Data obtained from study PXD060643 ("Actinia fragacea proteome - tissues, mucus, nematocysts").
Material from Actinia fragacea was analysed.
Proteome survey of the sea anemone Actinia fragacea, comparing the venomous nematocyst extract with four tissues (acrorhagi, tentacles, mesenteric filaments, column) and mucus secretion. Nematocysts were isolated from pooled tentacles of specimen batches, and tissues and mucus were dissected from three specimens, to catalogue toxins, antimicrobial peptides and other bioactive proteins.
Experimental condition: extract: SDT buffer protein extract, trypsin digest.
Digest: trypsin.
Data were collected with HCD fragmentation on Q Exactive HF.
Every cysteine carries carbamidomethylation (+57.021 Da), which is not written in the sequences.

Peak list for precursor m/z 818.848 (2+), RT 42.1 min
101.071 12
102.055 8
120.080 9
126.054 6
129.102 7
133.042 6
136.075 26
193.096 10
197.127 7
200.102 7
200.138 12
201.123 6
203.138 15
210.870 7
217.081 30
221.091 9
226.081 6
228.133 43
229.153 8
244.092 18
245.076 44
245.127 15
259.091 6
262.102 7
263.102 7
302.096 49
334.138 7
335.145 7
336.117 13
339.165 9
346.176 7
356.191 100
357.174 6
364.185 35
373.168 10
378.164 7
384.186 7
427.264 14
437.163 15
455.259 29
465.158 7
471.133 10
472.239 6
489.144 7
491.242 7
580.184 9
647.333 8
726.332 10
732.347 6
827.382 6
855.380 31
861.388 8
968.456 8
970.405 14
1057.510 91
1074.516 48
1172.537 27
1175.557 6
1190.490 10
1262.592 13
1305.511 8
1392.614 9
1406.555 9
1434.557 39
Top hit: DEGYDPVERDEEIA
Est. probability: 99%
Elemental formula: C68H101N17O30
Matched intensity: 40%
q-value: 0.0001
Neutral mass: 1635.681 Da
Order taken from the database: D1-E2, P6-V7, R9-E11, I13-A14
Peak annotations:
101.071 12 unassigned
102.055 8 Imm-E
120.080 9 unassigned
126.054 6 unassigned
129.102 7 unassigned
133.042 6 unassigned
136.075 26 Imm-Y
193.096 10 unassigned
197.127 7 unassigned
200.102 7 unassigned
200.138 12 unassigned
201.123 6 unassigned
203.138 15 y2
210.870 7 unassigned
217.081 30 a2
221.091 9 unassigned
226.081 6 unassigned
228.133 43 unassigned
229.153 8 unassigned
244.092 18 unassigned
245.076 44 b2
245.127 15 unassigned
259.091 6 unassigned
262.102 7 unassigned
263.102 7 unassigned
302.096 49 b3
334.138 7 unassigned
335.145 7 unassigned
336.117 13 GYD internal
339.165 9 unassigned
346.176 7 unassigned
356.191 100 unassigned
357.174 6 unassigned
364.185 35 unassigned
373.168 10 unassigned
378.164 7 unassigned
384.186 7 unassigned
427.264 14 unassigned
437.163 15 a4
455.259 29 unassigned
465.158 7 b4
471.133 10 unassigned
472.239 6 unassigned
489.144 7 unassigned
491.242 7 unassigned
580.184 9 b5
647.333 8 unassigned
726.332 10 PVERDE internal
732.347 6 y6
827.382 6 unassigned
855.380 31 unassigned
861.388 8 y7
968.456 8 unassigned
970.405 14 unassigned
1057.510 91 y9
1074.516 48 unassigned
1172.537 27 y10
1175.557 6 unassigned
1190.490 10 unassigned
1262.592 13 unassigned
1305.511 8 b11
1392.614 9 y12
1406.555 9 a12
1434.557 39 b12